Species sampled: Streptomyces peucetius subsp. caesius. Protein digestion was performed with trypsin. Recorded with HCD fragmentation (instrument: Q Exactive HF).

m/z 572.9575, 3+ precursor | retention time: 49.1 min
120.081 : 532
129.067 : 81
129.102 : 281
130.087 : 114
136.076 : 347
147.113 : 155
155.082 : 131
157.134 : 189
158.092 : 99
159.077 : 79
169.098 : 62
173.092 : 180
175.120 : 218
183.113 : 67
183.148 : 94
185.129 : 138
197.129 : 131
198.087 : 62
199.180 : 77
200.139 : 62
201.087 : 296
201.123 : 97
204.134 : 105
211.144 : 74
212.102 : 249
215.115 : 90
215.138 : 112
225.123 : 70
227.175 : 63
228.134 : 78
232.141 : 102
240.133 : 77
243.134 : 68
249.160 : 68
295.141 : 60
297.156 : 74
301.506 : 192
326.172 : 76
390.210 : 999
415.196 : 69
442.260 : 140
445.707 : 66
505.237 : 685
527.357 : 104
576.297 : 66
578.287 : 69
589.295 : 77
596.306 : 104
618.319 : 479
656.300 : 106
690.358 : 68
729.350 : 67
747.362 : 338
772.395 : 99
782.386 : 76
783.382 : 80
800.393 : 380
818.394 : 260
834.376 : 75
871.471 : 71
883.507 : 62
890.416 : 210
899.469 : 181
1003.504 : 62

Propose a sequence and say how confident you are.
VPNPTSFGVAELDGTGR
Assignment confidence: 0.99

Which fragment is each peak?
immonium F	120.081
y1-NH3	158.092
internal GT	159.077
internal AE-CO	173.092
y1	175.120
b2	197.129
internal AE	201.087
internal PN	212.102
y2-NH3	215.115
internal EL-CO	215.138
internal EL-H2O	225.123
internal GVA	228.134
y2	232.141
internal EL	243.134
y4	390.210
y5	505.237
b6-H2O	578.287
internal PTSFGV	589.295
b6	596.306
y6	618.319
y7-H2O	729.350
y7	747.362
a8	772.395
b8-H2O	782.386
b8	800.393
y8	818.394
a9	871.471
b9	899.469